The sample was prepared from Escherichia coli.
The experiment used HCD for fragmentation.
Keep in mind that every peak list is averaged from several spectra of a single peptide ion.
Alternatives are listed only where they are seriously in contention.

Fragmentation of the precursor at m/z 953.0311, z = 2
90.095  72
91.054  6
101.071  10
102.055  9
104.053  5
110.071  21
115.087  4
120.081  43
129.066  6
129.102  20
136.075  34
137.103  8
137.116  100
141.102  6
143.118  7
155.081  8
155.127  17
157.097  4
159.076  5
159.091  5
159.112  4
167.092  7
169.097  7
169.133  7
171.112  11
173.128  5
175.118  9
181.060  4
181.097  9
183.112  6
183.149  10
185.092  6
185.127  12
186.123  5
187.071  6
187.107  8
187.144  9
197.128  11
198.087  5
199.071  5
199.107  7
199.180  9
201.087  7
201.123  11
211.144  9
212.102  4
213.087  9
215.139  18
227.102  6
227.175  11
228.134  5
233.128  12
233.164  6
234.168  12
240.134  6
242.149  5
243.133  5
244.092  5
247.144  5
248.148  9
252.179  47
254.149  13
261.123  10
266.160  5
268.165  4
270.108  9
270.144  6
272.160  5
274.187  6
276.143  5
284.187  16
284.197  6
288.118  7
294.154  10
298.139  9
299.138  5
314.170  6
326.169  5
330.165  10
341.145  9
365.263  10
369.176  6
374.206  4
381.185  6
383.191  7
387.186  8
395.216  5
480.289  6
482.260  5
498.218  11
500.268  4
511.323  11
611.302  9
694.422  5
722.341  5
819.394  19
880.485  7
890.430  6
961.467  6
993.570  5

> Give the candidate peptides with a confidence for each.
FK[+8.0142]ESVEAILGETLDLPK[+8.0142]
Est. probability: 0.99

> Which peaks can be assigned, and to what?
immonium E = 102.055 | immonium F = 120.081 | y1-H2O = 137.116 | y1 = 155.127 | y2-H2O = 234.168 | y2 = 252.179 | b2 = 284.187 | y3 = 365.263 | b3-H2O = 395.216 | y4 = 480.289 | y6 = 694.422 | y8 = 880.485 | y9 = 993.570